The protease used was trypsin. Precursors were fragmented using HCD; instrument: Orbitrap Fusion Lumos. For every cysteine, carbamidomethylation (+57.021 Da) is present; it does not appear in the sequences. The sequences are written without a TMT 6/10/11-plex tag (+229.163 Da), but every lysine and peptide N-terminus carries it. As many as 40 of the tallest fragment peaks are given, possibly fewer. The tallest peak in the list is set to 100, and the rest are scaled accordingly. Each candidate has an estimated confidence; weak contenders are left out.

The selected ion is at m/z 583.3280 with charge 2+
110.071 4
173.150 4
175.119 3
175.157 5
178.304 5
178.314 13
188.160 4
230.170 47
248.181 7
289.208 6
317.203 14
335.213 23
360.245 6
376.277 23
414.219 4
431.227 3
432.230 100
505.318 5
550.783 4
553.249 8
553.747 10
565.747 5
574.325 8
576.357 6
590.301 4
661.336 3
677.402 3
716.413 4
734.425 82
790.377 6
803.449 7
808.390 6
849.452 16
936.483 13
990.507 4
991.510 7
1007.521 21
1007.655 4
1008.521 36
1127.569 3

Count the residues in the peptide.
7 residues in total.

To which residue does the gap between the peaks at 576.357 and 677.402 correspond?
A gap of 101.045 fits threonine (T), residue mass 101.048.

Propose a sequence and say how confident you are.
SN[Deamidated]GTAEK - 0.99

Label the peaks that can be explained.
230.17	whole tag
289.21	a1
317.20	b1
376.28	y1
414.22	b2-H2O
432.23	b2
505.32	y2
574.33	p-H2O++
576.36	y3
590.30	b4
661.34	b5
677.40	y4
716.41	y5-H2O
734.43	y5
790.38	b6
849.45	y6

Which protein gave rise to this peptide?
(thale cress) hypothetical protein (AT9943_LOCUS5108, A0A7G2E7S7), residues 443 to 449 (not unique: other genes encoding it, 4).